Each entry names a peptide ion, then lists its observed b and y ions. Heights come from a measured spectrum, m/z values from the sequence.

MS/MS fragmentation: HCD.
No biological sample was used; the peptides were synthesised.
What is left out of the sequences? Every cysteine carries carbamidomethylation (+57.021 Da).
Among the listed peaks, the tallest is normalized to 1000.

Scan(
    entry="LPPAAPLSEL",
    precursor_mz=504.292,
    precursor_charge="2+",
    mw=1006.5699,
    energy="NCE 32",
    peakList=[(132.102, 1000, "y1"), (211.144, 350, "b2"), (450.271, 958, "b5"), (547.324, 460, "b6"), (558.313, 175, "y5"), (660.408, 219, "b7"), (747.440, 187, "b8"), (876.483, 302, "b9")]
)

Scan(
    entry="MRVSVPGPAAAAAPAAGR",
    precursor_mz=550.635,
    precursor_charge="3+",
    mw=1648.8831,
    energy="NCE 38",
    peakList=[(175.119, 708, "y1"), (236.137, 122, "y5(2+)"), (303.178, 94, "y3"), (374.215, 75, "y4"), (412.726, 328, "b8(2+)"), (448.245, 341, "b9(2+)"), (471.267, 715, "y5"), (483.763, 144, "b10(2+)"), (542.305, 269, "y6"), (573.318, 344, "b5"), (590.319, 59, "b13(2+)"), (613.342, 552, "y7"), (684.379, 412, "y8"), (727.392, 1000, "b7"), (755.416, 338, "y9"), (826.453, 124, "y10"), (895.482, 152, "b9"), (966.519, 84, "b10")]
)

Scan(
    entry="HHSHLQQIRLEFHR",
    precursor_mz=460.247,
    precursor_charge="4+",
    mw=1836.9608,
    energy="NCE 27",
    peakList=[(138.066, 28, "b2(2+)"), (175.119, 449, "y1"), (250.112, 246, "b4(2+)"), (275.125, 168, "b2"), (306.654, 46, "b5(2+)"), (370.683, 57, "b6(2+)"), (434.712, 51, "b7(2+)"), (447.258, 153, "y10(3+)"), (459.246, 134, "y3"), (460.581, 794, "b11(3+)"), (485.783, 170, "y7(2+)"), (499.216, 338, "b4"), (521.955, 275, "y12(3+)"), (549.812, 454, "y8(2+)"), (567.641, 598, "y13(3+)"), (613.841, 1000, "y9(2+)"), (670.383, 616, "y10(2+)"), (701.373, 58, "y5"), (738.913, 156, "y11(2+)"), (763.902, 157, "b12(2+)"), (782.429, 199, "y12(2+)")]
)

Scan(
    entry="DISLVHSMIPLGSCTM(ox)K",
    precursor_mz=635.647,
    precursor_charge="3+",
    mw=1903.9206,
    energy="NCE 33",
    peakList=[(147.113, 60, "y1"), (229.118, 220, "b2"), (278.117, 14, "y4(2+)"), (294.148, 88, "y2"), (316.150, 67, "b3"), (321.633, 13, "y5(2+)"), (350.144, 8, "y6(2+)"), (376.701, 14, "b7(2+)"), (395.196, 93, "y3"), (406.686, 16, "y7(2+)"), (429.234, 71, "b4"), (442.221, 29, "b8(2+)"), (455.212, 954, "y8(2+)"), (498.763, 13, "b9(2+)"), (511.754, 13, "y9(2+)"), (528.303, 83, "b5"), (547.289, 41, "b10(2+)"), (555.227, 73, "y4"), (603.831, 7, "b11(2+)"), (632.342, 8, "b12(2+)"), (642.259, 108, "y5"), (665.362, 189, "b6"), (689.320, 58, "y12(2+)"), (699.280, 1000, "y6"), (738.854, 6, "y13(2+)"), (752.394, 349, "b7"), (795.396, 17, "y14(2+)"), (806.397, 7, "b15(2+)"), (812.364, 334, "y7"), (838.912, 99, "y15(2+)"), (883.434, 558, "b8"), (909.417, 731, "y8"), (996.518, 494, "b9"), (1022.501, 31, "y9"), (1153.541, 11, "y10"), (1240.573, 31, "y11"), (1263.677, 7, "b12"), (1377.632, 10, "y12")]
)

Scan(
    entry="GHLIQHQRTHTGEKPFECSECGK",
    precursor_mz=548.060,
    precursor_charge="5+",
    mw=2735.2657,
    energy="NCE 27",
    peakList=[(147.113, 88, "y1"), (195.088, 1000, "b2"), (204.134, 105, "y2"), (308.172, 228, "b3"), (343.690, 87, "b6(2+)"), (364.165, 180, "y3"), (370.639, 106, "y6(2+)"), (403.551, 206, "b10(3+)"), (421.256, 91, "b4"), (437.234, 154, "b11(3+)"), (493.208, 66, "y4"), (510.218, 89, "y13(3+)"), (541.954, 82, "b14(3+)"), (557.221, 72, "y9(2+)"), (580.240, 340, "y5"), (604.823, 159, "b10(2+)"), (666.342, 149, "b17(3+)"), (684.307, 273, "y17(3+)"), (714.300, 239, "y12(2+)"), (729.993, 188, "y18(3+)"), (740.270, 280, "y6"), (764.824, 197, "y13(2+)"), (772.680, 80, "y19(3+)"), (791.710, 65, "b20(3+)"), (869.313, 106, "y7"), (1113.434, 86, "y9")]
)